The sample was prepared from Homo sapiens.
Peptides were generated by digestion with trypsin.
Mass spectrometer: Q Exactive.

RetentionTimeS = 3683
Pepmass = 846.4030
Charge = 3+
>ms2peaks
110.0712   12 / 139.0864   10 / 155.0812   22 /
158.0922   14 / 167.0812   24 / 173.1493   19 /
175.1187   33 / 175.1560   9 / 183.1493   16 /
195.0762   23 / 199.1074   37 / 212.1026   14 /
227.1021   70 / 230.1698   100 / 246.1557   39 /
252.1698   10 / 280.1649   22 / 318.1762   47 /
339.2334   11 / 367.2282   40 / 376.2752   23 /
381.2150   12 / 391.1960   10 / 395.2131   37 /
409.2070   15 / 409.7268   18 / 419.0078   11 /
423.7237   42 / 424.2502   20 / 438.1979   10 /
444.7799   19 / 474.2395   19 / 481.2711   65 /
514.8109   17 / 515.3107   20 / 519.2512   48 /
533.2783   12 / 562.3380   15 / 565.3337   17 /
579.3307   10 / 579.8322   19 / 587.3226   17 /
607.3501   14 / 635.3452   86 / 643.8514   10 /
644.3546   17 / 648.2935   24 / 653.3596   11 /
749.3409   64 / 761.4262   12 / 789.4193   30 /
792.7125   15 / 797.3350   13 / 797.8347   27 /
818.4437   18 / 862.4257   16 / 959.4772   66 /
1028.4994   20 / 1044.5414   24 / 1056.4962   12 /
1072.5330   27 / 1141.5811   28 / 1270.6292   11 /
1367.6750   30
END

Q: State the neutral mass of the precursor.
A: The calculation (m/z − 1.00728) × 3 returns 2536.187 Da.

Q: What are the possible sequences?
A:
1) (+229.16)-HGGPGPGGPEPELS(+79.97)PITEGSEAR	almost certain

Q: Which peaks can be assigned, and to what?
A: 110.0712 H immonium | 155.0812 int GP | 158.0922 y1-17 | 175.1187 y1 | 199.1074 int PE-28 | 212.1026 int GGP | 227.1021 int PE | 230.1698 intact tag | 246.1557 y2 | 318.1762 b5(2+) | 339.2334 a1 | 367.2282 b1 | 395.2131 b7(2+) | 423.7237 b8(2+) | 424.2502 b2 | 438.1979 int PGGPE | 481.2711 b3 | 519.2512 y5 | 607.3501 a5 | 635.3452 b5 | 648.2935 y6 | 749.3409 y7 | 761.4262 a7 | 789.4193 b7 | 862.4257 y8 | 959.4772 y9 | 1028.4994 y10-98 | 1044.5414 a10 | 1072.5330 b10 | 1141.5811 y11-98 | 1270.6292 y12-98 | 1367.6750 y13-98

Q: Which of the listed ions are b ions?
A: b1, b2, b3, b5, b7, b8 and b10.

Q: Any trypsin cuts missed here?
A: Zero.

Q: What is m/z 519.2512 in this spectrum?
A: The annotation at m/z 519.2512 is y5, which stands for the last 5 residues (GSEAR), charge 1+.

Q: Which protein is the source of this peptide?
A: RelA-associated inhibitor (PPP1R13L, Q8WUF5), residues 554 to 576.